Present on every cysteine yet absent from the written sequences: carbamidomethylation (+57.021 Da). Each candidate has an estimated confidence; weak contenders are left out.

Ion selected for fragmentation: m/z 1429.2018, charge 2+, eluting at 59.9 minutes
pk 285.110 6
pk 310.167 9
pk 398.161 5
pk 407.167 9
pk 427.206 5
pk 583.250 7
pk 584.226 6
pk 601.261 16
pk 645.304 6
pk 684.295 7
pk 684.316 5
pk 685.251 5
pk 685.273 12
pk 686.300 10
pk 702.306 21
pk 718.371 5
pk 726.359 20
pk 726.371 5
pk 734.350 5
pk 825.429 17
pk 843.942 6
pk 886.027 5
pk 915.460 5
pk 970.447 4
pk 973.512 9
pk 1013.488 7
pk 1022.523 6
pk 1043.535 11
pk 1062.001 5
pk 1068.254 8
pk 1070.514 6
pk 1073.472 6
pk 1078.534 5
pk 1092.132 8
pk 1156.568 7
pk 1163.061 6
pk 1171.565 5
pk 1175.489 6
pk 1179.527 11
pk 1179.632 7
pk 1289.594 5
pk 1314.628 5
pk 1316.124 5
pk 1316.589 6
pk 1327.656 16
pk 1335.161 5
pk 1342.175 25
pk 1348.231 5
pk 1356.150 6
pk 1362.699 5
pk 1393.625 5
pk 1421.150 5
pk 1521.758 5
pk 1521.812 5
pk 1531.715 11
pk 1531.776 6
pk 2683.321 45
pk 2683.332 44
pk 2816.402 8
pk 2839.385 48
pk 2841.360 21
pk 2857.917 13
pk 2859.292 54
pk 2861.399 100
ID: SSPNTNTPITGTFNVPADAFVSLTDYK
Confidence: very likely, 90%
Monoisotopic mass: 2856.3818 Da
Precursor error: +2.5 ppm
Bond coverage: 10 of 26
From protein: T9SS C-terminal target domain-containing protein (D1632_17425, A0A3M7L956)
Taxon: Chryseobacterium nematophagum
Neutral mass: 2856.389 Da
Residues the ladder does not order: P3-N6, P8-T10, F13-V15, P16-D18, A19-F20, S22-K27
Assignments:
726.371	y6+
825.429	y7+
1043.535	y9+
1078.534	y20++
2683.321	y25+
1342.175	y25++
601.261	b6+
702.306	b7+
1013.488	b10+
1070.514	b11+
1171.565	b12+
1531.715	b15+
1521.758	y14-H2O+
583.250	b6-H2O+
584.226	b6-NH3+
684.295	b7-H2O+
685.273	b7-NH3+

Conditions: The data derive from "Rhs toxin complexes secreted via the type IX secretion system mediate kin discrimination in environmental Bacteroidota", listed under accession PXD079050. Taxonomy: Chryseobacterium nematophagum. Conditions of this sample: material: culture supernatant (secreted proteins); genotype: wild type; time: overnight culture; extract: TCA precipitation. The protein sample was treated with trypsin for digestion. These spectra were measured on timsTOF HT.